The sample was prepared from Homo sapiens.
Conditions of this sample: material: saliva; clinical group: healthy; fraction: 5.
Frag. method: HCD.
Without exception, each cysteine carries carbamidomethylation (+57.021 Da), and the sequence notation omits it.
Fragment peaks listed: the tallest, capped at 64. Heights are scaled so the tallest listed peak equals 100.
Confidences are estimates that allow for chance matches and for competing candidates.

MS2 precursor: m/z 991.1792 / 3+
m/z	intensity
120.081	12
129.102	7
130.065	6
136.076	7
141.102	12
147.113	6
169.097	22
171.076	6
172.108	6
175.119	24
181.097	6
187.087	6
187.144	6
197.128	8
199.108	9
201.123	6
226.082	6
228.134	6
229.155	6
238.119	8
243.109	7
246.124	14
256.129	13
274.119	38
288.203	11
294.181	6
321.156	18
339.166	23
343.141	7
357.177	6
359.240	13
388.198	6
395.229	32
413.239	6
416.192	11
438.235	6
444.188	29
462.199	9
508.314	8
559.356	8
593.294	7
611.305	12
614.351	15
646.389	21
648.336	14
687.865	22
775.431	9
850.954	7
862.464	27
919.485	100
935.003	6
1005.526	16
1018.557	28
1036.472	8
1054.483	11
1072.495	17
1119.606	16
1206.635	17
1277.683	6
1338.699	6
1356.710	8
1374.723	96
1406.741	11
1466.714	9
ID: SWSTPSPDTLPTITLPASTVGSESSLALR, 99%
Formula: C130H211N33O46; Monoisotopic mass: 2970.5186 Da; Share of listed intensity explained: 68%; Backbone bonds with an ion: 15 of 28; Source protein: Scavenger receptor cysteine-rich domain-containing protein DMBT1 (DMBT1, Q9UGM3); Protein's organism: Homo sapiens; Observed mass: 2970.516 Da
Assignments: 141.102 -> int. PA-28 | 169.097 -> int. PA | 175.119 -> y1 | 181.097 -> int. TP-18 | 199.108 -> int. TP | 201.123 -> int. TV | 238.119 -> int. PAS-18 | 246.124 -> a2 | 256.129 -> int. PAS | 274.119 -> b2 | 288.203 -> y2 | 343.141 -> b3-18 | 357.177 -> int. PAST | 359.240 -> y3 | 413.239 -> int. TLPT | 444.188 -> b4-18 | 462.199 -> b4 | 559.356 -> y5 | 611.305 -> int. PSPDTL | 646.389 -> y6 | 687.865 -> y14^2 | 775.431 -> y7 | 862.464 -> y8 | 919.485 -> y9 | 1018.557 -> y10 | 1054.483 -> b10-18 | 1072.495 -> b10 | 1119.606 -> y11 | 1206.635 -> y12 | 1356.710 -> y14-18 | 1374.723 -> y14 | 1466.714 -> b14-18